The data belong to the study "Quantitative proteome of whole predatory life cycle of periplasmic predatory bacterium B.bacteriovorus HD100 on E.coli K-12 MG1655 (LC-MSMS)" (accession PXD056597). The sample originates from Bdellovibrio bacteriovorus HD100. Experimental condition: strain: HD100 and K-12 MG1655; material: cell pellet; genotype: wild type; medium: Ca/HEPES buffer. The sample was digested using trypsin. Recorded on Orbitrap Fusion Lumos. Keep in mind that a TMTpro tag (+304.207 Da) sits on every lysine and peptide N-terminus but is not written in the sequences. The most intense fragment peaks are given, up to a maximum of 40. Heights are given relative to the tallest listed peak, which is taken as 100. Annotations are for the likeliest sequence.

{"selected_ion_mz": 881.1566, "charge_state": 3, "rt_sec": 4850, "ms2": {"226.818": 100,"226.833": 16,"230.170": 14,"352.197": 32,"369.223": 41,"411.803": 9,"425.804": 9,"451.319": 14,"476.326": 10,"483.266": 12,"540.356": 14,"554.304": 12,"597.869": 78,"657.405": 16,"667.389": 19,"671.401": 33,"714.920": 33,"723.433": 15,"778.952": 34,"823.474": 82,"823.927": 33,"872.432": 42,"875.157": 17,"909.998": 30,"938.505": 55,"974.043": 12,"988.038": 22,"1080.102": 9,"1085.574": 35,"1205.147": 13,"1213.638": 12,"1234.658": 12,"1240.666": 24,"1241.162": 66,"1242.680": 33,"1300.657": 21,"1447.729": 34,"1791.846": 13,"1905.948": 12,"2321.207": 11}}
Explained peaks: 369.223 = y3 +PPR, 483.266 = y4 +N, 554.304 = y5 +A, 667.389 = y6 +L, 823.474 = y8 +GV, 938.505 = y9 +D, 1085.574 = y10 +F, 1213.638 = y11 +Q, 1300.657 = y12 +S, 1447.729 = y13 +F, 1791.846 = y16 +TQD, 425.804 = b2++ +KL, 476.326 = b3++ +T, 540.356 = b4++ +Q, 597.869 = b5++ +D, 671.401 = b6++ +F, 714.920 = b7++ +S, 778.952 = b8++ +Q, 909.998 = b10++ +FD, 988.038 = b12++ +GV, 1080.102 = b14++ +LA, 352.197 = y3-NH3, 875.157 = prec-H2O+++
Suggested sequence: KLTQDFSQFDGVLANPPR
Estimated probability: 0.99
Molecular formula: C107[13C]14H191N27[15N]4O34
Calculated monoisotopic mass: 2640.4521 Da
Explained intensity: 60%
Bonds covered: 13 of 17
Species: Bdellovibrio bacteriovorus
Neutral mass: 2640.448 Da
Order taken from the database: K1-L2, G11-V12, P16-R18